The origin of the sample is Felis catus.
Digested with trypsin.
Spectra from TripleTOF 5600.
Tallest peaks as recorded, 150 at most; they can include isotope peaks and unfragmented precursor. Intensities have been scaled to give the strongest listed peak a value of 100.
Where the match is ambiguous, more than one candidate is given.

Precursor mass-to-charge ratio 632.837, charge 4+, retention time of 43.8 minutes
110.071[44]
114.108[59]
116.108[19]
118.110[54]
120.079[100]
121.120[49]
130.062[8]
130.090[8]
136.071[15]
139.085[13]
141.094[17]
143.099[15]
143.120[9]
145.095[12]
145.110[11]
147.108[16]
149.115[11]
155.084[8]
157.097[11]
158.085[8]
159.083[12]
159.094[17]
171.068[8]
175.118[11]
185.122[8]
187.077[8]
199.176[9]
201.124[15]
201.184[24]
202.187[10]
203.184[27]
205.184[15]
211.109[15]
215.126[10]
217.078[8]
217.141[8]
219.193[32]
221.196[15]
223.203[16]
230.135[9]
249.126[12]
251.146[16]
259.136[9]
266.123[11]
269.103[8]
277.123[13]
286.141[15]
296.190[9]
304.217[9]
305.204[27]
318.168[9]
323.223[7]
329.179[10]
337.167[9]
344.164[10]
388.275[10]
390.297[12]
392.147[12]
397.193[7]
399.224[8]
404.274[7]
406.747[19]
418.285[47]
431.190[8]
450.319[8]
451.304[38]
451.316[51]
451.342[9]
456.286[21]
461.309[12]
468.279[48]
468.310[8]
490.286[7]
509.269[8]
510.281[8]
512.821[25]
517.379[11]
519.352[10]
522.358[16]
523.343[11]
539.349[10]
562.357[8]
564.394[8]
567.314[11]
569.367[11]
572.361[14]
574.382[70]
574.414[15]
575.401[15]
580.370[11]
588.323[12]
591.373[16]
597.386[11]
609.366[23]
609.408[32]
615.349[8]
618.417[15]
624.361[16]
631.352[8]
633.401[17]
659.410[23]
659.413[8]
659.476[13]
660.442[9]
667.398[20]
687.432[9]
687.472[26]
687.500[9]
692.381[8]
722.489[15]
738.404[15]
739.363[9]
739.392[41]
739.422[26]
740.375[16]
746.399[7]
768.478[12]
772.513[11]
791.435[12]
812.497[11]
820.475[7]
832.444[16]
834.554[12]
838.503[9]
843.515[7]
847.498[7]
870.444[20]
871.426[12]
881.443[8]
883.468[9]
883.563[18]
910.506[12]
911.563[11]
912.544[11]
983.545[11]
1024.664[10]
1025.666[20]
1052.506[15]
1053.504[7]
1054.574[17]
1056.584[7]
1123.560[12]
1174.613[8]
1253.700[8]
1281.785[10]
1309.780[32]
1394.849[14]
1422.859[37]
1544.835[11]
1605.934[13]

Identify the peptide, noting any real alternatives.
(itraq8)-YVGDMLAWLHQATASEK(itraq8) (prob. 99%)

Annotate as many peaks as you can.
451.316 (y1), 580.370 (y2), 667.398 (y3), 910.506 (y6), 588.323 (y8²⁺), 468.279 (b1), 624.361 (b3), 739.392 (b4), 870.444 (b5), 1054.574 (b7), 562.357 (y2-H2O), 539.349 (a2), 110.071 (H immonium), 159.094 (W immonium), 114.108 (tag reporter), 116.108 (tag reporter), 118.110 (tag reporter), 121.120 (tag reporter)